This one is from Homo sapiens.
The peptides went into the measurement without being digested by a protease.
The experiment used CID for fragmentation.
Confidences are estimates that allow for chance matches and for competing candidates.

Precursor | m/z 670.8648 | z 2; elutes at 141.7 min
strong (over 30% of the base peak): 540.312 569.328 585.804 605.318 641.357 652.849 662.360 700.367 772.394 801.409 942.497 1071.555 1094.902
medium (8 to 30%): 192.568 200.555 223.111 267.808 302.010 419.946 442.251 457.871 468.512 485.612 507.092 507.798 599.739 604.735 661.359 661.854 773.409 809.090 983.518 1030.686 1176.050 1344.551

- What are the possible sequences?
  GIVEGLMTTVHAI (99%)

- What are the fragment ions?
  540.312,y5+
569.328,b6+
585.804,y11++
605.318,b12++
641.357,y6+
661.854,parent-H2O++
662.360,parent-NH3++
700.367,b7+
772.394,y7+
801.409,b8+
942.497,y9+
983.518,b10-H2O+
1071.555,y10+

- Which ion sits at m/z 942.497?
  m/z 942.497: y9+, the last 9 residues (GLMTTVHAI), charge 1+.

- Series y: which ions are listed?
  y5, y6, y7, y9, y10 and y11.

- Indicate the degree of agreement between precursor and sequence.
  Theoretical m/z = 670.8658, thus error = -1.4 ppm.

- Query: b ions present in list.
  b6, b7, b8 and b12.